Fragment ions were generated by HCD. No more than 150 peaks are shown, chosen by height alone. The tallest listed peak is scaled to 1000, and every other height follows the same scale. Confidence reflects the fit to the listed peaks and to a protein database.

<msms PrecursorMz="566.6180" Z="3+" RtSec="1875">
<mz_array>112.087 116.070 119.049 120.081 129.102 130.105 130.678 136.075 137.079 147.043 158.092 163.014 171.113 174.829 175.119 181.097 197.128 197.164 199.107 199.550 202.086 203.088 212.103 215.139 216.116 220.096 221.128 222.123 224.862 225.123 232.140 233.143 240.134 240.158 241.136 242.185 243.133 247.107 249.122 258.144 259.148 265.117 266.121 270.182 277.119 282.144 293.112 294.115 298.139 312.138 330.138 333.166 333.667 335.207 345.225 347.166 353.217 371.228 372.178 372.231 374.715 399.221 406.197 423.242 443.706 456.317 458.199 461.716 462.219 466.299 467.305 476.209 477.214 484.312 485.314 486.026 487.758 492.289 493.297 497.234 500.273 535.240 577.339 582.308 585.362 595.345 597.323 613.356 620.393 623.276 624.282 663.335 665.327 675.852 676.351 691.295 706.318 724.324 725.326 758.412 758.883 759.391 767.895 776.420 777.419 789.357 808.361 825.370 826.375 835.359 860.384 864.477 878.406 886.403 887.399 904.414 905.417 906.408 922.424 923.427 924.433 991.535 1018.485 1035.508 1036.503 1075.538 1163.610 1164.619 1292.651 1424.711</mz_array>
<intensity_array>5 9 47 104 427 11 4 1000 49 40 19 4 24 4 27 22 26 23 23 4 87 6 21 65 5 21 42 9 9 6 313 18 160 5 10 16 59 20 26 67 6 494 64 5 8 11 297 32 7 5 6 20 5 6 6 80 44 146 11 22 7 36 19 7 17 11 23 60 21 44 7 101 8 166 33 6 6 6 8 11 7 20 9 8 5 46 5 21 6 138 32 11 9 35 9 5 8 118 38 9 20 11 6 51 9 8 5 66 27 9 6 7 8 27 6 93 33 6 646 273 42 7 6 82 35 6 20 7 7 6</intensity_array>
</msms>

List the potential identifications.
YEIEKIPTTFEN[Deamidated]GR
Reliability: 99%

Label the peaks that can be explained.
imm. R-NH3 112.087; imm. F 120.081; imm. Y 136.075; imm. Y M+1 137.079; y(1)-NH3 158.092; int(PT-CO) 171.113; y(1) 175.119; int(PT-H2O) 181.097; int(PT) 199.107; int(EI-CO) 215.139; int(TF-CO) 221.128; int(EI-H2O) 225.123; y(2) 232.140; y(2) M+1 233.143; int(EK-H2O) 240.134; int(EK-H2O) M+1 241.136; int(KI) 242.185; int(EI) 243.133; int(TF) 249.122; int(EK) 258.144; int(EK) M+1 259.148; a(2) 265.117; a(2) M+1 266.121; int(FE) 277.119; b(2) 293.112; b(2) M+1 294.115; y(3)-NH3 330.138; y(3) 347.166; int(IEK-H2O) 353.217; int(IEK) 371.228; int(EIE) 372.178; int(IEK) M+1 372.231; b(3) 406.197; y(4)-H2O 458.199; y(8)^2 461.716; y(8)^2 M+1 462.219; y(4) 476.209; y(4) M+1 477.214; int(IEKI) 484.312; int(IEKI) M+1 485.314; b(8)^2 487.758; int(EIEK) 500.273; b(4) 535.240; y(10)^2 582.308; y(5) 623.276; y(5) M+1 624.282; b(5) 663.335; int(PTTFEN[Deamidated]) 691.295; y(6)-H2O 706.318; y(6) 724.324; y(6) M+1 725.326; b(6)-H2O 758.412; y(13)-H2O^2 758.883; y(13)-H2O^2 M+1 759.391; y(13)^2 767.895; b(6) 776.420; b(6) M+1 777.419; y(7) 825.370; y(7) M+1 826.375; y(8)-H2O 904.414; y(8)-H2O M+1 905.417; y(8) 922.424; y(8) M+1 923.427; y(8) M+2 924.433; y(9)-NH3 1018.485; y(9) 1035.508; y(9) M+1 1036.503; y(10) 1163.610; y(10) M+1 1164.619; y(11) 1292.651